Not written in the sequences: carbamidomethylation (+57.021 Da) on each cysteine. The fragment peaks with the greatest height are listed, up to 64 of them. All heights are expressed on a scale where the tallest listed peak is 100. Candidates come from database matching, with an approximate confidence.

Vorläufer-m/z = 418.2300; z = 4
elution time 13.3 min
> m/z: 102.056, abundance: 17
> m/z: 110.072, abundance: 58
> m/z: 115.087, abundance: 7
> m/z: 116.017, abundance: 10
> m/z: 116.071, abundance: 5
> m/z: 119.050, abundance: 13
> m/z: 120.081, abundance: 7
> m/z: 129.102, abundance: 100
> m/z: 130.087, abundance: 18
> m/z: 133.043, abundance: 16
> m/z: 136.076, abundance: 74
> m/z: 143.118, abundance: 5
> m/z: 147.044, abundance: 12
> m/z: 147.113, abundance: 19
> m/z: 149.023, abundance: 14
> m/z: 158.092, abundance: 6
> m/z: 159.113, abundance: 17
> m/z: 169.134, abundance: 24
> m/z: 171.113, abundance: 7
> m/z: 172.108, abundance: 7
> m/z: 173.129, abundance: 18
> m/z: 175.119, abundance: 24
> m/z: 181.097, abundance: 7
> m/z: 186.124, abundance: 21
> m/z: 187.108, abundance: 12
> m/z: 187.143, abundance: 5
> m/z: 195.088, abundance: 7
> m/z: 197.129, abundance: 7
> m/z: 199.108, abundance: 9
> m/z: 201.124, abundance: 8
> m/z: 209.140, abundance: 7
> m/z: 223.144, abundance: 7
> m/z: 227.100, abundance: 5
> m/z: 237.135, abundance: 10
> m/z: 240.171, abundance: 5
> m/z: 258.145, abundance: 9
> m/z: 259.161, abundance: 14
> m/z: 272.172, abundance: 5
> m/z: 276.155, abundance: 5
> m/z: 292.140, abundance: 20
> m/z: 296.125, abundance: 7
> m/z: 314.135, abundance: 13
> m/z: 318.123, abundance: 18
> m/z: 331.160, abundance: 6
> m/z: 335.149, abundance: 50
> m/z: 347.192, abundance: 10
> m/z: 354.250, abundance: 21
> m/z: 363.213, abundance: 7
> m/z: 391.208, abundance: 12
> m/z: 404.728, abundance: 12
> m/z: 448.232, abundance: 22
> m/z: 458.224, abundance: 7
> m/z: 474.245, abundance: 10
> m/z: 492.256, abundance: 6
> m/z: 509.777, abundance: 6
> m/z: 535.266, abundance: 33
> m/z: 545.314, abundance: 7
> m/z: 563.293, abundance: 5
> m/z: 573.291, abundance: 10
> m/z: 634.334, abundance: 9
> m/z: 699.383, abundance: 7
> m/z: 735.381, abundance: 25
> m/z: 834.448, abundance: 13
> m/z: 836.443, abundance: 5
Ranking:
  YGKPVPGHVTVSICR [90%]
Mods: only the fixed ones
Formula: C74H120N22O20S
Theoretical neutral mass: 1668.8770 Da
Error: +8.3 ppm
Bond coverage: 9 of 14
Protein match: Alpha-2-macroglobulin (A2M, P01023)
Organism: Homo sapiens
Measured neutral mass: 1668.891 Da
Stretches of unproven order: Y1-V5, P6-G7
Assignments: 175.119: y1 | 335.149: y2 | 448.232: y3 | 535.266: y4 | 634.334: y5 | 735.381: y6 | 834.448: y7 | 563.293: y10^2+ | 545.314: b5 | 699.383: b7 | 836.443: b8 | 158.092: y1-17 | 318.123: y2-17 | 509.777: b10-18^2+ | 292.140: int PGH | 391.208: int VPGH | 492.256: int PGHVT | 110.072: imm. H | 133.043: imm. C(cam) | 136.076: imm. Y

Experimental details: Taxonomy: Homo sapiens. Cell culture supernatant of untreated PBMCs; proteins digested and analysed by shotgun LC-MS/MS on a Q Exactive. Conditions of this sample: material: peripheral blood mononuclear cell culture supernatant; treatment: untreated control; extract: secreted proteins; method: Q Exactive shotgun proteomics. The experiment used HCD for fragmentation.